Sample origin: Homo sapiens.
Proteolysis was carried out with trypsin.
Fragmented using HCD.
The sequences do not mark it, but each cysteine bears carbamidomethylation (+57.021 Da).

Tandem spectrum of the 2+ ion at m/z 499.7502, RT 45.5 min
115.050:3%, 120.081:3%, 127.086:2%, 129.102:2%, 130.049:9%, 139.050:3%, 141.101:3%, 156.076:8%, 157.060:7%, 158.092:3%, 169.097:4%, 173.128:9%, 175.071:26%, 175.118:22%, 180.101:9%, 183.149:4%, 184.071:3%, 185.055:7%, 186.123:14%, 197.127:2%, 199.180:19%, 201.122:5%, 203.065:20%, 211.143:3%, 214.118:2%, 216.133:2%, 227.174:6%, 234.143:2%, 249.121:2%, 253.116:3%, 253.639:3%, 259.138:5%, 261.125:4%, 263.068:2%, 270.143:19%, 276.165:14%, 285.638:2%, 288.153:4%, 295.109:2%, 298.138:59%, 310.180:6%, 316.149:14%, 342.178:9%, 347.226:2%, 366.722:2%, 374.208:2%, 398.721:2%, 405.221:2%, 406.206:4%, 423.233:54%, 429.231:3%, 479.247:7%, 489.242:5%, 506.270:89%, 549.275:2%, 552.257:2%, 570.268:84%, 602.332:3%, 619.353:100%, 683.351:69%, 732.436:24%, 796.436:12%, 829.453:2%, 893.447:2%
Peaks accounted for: Imm-F (120.081), y1-NH3 (158.092), SL-CO internal (173.128), a2 (175.071), y1 (175.118), b2-H2O (185.055), LL-CO internal (199.180), SL internal (201.122), b2 (203.065), LL internal (227.174), FT internal (249.121), y4-CH4SO(2+) (253.639), y2-NH3 (259.138), LM[+15.9949] internal (261.125), y2 (276.165), y4(2+) (285.638), a3 (288.153), M[+15.9949]F internal (295.109), b3-H2O (298.138), y5-CH4SO(2+) (310.180), b3 (316.149), y5(2+) (342.178), y6-CH4SO(2+) (366.722), LLM[+15.9949] internal (374.208), y6(2+) (398.721), y3-H2O (405.221), y3-NH3 (406.206), y3 (423.233), b4 (429.231), y4-CH4SO (506.270), y4-H2O (552.257), y4 (570.268), y5-CH4SO (619.353), y5 (683.351), y6-CH4SO (732.436), y6 (796.436)
Proposed peptide: DSLLM[+15.9949]FTR (confident)
Calculated mass: 997.4903 Da | Error: -4.4 ppm | Bond coverage: 6 of 7 | Source protein: Myeloma-overexpressed gene protein (MYEOV, Q96EZ4) | Stretches of unproven order: D1-S2